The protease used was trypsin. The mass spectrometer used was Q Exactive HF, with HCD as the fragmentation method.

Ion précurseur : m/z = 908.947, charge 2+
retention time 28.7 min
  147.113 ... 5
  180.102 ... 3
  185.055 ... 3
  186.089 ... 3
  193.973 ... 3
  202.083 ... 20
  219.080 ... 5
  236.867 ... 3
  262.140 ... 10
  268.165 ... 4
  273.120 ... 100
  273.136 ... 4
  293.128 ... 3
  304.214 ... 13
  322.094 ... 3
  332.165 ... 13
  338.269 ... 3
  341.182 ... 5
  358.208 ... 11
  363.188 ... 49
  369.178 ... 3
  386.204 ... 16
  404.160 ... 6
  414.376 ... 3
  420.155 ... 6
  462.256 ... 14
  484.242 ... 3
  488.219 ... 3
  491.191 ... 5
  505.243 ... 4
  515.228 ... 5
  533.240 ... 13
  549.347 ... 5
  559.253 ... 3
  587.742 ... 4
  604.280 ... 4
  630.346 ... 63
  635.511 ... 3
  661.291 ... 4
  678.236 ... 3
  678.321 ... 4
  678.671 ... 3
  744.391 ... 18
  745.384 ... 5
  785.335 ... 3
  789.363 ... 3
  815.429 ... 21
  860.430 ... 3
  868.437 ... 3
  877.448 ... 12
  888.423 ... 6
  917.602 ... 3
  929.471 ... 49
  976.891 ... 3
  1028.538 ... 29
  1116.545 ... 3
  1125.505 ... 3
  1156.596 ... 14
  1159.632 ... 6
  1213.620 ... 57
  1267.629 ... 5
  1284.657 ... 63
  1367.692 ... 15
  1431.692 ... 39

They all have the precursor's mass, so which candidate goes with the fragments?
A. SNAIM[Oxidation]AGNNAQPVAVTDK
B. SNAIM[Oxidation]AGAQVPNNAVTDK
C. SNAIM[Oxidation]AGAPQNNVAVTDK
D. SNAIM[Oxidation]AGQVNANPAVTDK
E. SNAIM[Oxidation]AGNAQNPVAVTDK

Candidate D, SNAIM[Oxidation]AGQVNANPAVTDK. Ion matches (b and y): 14 for A, 14 for B, 14 for C, 20 for D and 14 for E.

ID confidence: confident, 99%
What each peak is: 147.113 [y1]; 185.055 [b2-NH3]; 186.089 [int(NA)]; 202.083 [b2]; 219.080 [int(M[Oxidation]A)]; 262.140 [y2]; 268.165 [int(PAV)]; 273.120 [b3]; 332.165 [int(AIM[Oxidation])]; 358.208 [a4]; 363.188 [y3]; 369.178 [b4-NH3]; 386.204 [b4]; 404.160 [int(M[Oxidation]AGQ)]; 462.256 [y4]; 484.242 [int(PAVTD)]; 505.243 [a5]; 515.228 [b5-H2O]; 533.240 [b5]; 604.280 [b6]; 630.346 [y6]; 744.391 [y7]; 789.363 [b8]; 815.429 [y8]; 860.430 [a9]; 888.423 [b9]; 929.471 [y9]; 1028.538 [y10]; 1156.596 [y11]; 1213.620 [y12]; 1267.629 [y13-NH3]; 1284.657 [y13]; 1367.692 [y14-CH4SO]; 1431.692 [y14]